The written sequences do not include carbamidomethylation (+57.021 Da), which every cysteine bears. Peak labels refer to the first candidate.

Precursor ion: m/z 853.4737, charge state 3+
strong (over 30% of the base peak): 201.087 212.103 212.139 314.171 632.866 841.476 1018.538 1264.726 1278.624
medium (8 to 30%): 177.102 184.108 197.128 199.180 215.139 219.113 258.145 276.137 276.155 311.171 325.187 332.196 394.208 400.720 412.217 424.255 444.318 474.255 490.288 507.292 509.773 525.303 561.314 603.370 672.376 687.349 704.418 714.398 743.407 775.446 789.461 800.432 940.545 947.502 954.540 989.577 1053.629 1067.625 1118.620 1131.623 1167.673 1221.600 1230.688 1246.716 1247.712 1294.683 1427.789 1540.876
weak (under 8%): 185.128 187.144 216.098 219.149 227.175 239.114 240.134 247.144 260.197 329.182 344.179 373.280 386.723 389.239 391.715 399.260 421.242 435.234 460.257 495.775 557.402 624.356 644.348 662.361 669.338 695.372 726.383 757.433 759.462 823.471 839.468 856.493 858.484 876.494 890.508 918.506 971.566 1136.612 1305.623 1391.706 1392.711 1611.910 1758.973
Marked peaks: 184.108 -> int PN-CO, 185.128 -> int AL, 187.144 -> int TL-CO, 197.128 -> int PV, 212.103 -> int PN, 212.139 -> b2-CH4SO+, 215.139 -> int TL, 216.098 -> int NT, 219.113 -> int FA, 239.114 -> int HT, 258.145 -> y2-H2O+, 276.137 -> b2+, 276.155 -> y2+, 311.171 -> int PVN, 325.187 -> int PNL, 329.182 -> int NTL, 332.196 -> int LFA, 344.179 -> b6++, 389.239 -> y3+, 391.715 -> b7-H2O++, 400.720 -> b7++, 412.217 -> int PVNT, 421.242 -> y7++, 424.255 -> int PNLV, 474.255 -> b8++, 490.288 -> y4+, 509.773 -> b9++, 525.303 -> int PVNTL, 561.314 -> int PNLVH, 603.370 -> y5+, 624.356 -> y11-NH3++, 632.866 -> y11++, 662.361 -> int PNLVHT, 669.338 -> b6-H2O+, 687.349 -> b6+, 704.418 -> y6+, 714.398 -> y12++, 800.432 -> b7+, 823.471 -> y7-H2O+, 841.476 -> y7+, 940.545 -> y8+, 947.502 -> b8+, 954.540 -> b9-CH4SO+, 1018.538 -> b9+, 1053.629 -> y9+, 1067.625 -> b10-CH4SO+, 1131.623 -> b10+, 1167.673 -> y10+, 1230.688 -> b11-CH4SO+, 1246.716 -> y11-H2O+, 1247.712 -> y11-H2O+ 13C, 1264.726 -> y11+, 1294.683 -> b11+, 1427.789 -> y12+, 1540.876 -> y13+, 1611.910 -> y14+, 1758.973 -> y15+
Candidate peptides:
1. KM[Oxidation]PVNTLFALYPNLVHTLTLEK, very high
Calculated monoisotopic mass: 2557.3978 Da; Intensity explained: 65%; Neutral mass: 2557.399 Da; Order taken from the database: K1-M2, P3-T6, E21-K22

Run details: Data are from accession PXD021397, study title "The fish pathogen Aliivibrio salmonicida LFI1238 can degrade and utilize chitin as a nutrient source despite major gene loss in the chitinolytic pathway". The sample under study is from Aliivibrio salmonicida LFI1238. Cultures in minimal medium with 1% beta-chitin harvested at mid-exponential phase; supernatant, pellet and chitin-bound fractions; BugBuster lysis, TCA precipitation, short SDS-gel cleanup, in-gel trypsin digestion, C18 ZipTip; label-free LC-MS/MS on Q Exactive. Recorded for this sample: strain: LFI1238; medium: minimal medium with 1% beta-chitin as sole carbon source; time: mid-exponential phase. The protease used was trypsin. MS2 spectra: HCD, acquired on Q Exactive.